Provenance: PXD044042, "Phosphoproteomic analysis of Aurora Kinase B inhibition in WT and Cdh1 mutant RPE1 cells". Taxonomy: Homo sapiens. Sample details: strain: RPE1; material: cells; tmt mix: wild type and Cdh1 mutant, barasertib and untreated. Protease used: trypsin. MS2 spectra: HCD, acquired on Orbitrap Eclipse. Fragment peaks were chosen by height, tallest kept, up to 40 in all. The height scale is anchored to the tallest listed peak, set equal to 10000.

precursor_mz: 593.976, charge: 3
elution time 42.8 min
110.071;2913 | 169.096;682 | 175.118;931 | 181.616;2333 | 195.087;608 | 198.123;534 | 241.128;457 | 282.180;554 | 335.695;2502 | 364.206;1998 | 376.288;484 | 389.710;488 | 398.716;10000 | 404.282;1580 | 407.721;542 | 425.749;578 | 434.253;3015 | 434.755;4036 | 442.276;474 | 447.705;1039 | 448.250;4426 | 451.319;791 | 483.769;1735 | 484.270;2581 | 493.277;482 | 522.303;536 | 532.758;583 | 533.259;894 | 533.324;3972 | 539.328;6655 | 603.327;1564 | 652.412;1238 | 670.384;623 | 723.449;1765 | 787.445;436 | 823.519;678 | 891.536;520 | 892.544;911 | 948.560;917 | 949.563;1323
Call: [+304.2071]-VEHGS[+79.9663]VALPAIM[+15.9949]R
Estimated probability: 0.99
Lower-ranked matches: n/a
Modifications: a TMTpro tag on the N-terminus, phosphorylation on S5 and oxidation on M12
Formula: C68[13C]7H128N19[15N]2O24PS
Monoisotopic mass: 1778.9075 Da
Explained intensity: 68%
Bond coverage: 9 of 12
Protein: Talin-1 (TLN1, Q9Y490)
Residues the ladder does not order: P9-M12
Assignments:
110.071;2913 (H immonium) | 169.096;682 (internal PA) | 175.118;931 (y1+) | 181.616;2333 (?) | 195.087;608 (internal HG) | 198.123;534 (?) | 241.128;457 (?) | 282.180;554 (internal ALP) | 335.695;2502 (b3++) | 364.206;1998 (b4++) | 376.288;484 (a1+) | 389.710;488 (?) | 398.716;10000 (b5-H3PO4++) | 404.282;1580 (b1+) | 407.721;542 (?) | 425.749;578 (?) | 434.253;3015 (?) | 434.755;4036 (?) | 442.276;474 (y4-CH4SO+) | 447.705;1039 (b5++) | 448.250;4426 (b6-H3PO4++) | 451.319;791 (?) | 483.769;1735 (b7-H3PO4++) | 484.270;2581 (?) | 493.277;482 (?) | 522.303;536 (?) | 532.758;583 (b7++) | 533.259;894 (?) | 533.324;3972 (b2+) | 539.328;6655 (y5-CH4SO+) | 603.327;1564 (y5+) | 652.412;1238 (y6-CH4SO+) | 670.384;623 (b3+) | 723.449;1765 (y7-CH4SO+) | 787.445;436 (y7+) | 823.519;678 (?) | 891.536;520 (?) | 892.544;911 (?) | 948.560;917 (?) | 949.563;1323 (?)